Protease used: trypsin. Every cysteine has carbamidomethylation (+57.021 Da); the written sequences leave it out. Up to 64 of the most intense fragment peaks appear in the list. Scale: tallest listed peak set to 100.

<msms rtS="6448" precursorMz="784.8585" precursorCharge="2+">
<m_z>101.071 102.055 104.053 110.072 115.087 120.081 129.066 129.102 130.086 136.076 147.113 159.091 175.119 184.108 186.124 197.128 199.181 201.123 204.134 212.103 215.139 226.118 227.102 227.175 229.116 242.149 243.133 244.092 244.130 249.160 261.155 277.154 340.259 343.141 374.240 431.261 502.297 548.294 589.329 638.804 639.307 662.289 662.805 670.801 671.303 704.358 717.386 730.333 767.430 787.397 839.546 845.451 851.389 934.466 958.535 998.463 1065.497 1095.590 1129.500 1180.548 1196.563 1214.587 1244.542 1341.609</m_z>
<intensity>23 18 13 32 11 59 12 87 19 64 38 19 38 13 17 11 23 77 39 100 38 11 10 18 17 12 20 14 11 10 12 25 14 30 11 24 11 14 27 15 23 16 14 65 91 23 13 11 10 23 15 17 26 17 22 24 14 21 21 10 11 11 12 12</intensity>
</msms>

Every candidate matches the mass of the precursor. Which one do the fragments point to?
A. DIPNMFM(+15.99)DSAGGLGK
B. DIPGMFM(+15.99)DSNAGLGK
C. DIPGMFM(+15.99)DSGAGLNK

Best fit: A
Matched b and y fragment ions: 12 for A, 5 for B and 7 for C.

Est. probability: 0.99
What each peak is:
147.113 → y1
204.134 → y2
374.240 → y4
431.261 → y5
502.297 → y6
589.329 → y7
704.358 → y8
851.389 → y9
998.463 → y10
1129.500 → y11
670.801 → y13++
229.116 → b2
129.102 → y1-H2O
130.086 → y1-NH3
186.124 → y2-H2O
787.397 → y9-CH4SO
934.466 → y10-CH4SO
1065.497 → y11-CH4SO
638.804 → y13-CH4SO++
662.289 → y13-NH3++
201.123 → a2
343.141 → int(PNM)
104.053 → M immonium
120.081 → F immonium
639.307 → y13-CH4SO++ iso1
671.303 → y13++ iso1